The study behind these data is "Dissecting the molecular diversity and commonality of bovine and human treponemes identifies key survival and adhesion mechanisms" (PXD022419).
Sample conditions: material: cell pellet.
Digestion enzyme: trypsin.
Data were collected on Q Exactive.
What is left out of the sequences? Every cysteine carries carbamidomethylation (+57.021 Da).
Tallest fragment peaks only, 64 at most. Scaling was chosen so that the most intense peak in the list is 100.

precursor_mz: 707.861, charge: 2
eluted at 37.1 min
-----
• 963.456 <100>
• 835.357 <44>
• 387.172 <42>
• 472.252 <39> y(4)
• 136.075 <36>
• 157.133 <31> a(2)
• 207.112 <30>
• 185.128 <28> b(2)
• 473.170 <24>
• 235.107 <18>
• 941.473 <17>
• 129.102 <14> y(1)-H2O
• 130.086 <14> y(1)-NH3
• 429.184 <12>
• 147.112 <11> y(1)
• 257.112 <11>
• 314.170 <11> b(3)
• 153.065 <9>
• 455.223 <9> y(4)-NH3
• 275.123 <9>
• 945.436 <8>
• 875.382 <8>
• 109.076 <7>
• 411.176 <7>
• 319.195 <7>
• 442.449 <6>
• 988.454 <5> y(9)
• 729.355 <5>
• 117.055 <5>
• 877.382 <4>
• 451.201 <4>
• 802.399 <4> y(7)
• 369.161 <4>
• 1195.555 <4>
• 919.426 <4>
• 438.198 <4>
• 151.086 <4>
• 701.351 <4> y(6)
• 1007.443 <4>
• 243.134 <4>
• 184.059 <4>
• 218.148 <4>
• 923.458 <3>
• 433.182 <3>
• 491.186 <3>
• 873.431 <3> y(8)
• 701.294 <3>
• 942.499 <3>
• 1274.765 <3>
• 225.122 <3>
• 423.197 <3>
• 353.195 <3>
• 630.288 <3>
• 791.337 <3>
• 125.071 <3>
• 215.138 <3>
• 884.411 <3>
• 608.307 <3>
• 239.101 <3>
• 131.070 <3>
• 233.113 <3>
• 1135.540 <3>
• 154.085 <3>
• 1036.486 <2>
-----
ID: ALEIDATTQPNNK
Confidence: almost certain
Runners-up: nothing close
Elemental formula: C59H99N17O23 | Calculated mass: 1413.7100 Da | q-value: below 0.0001 | Neutral mass: 1413.707 Da | Stretches of unproven order: A1-L2, T8-Q9, P10-N12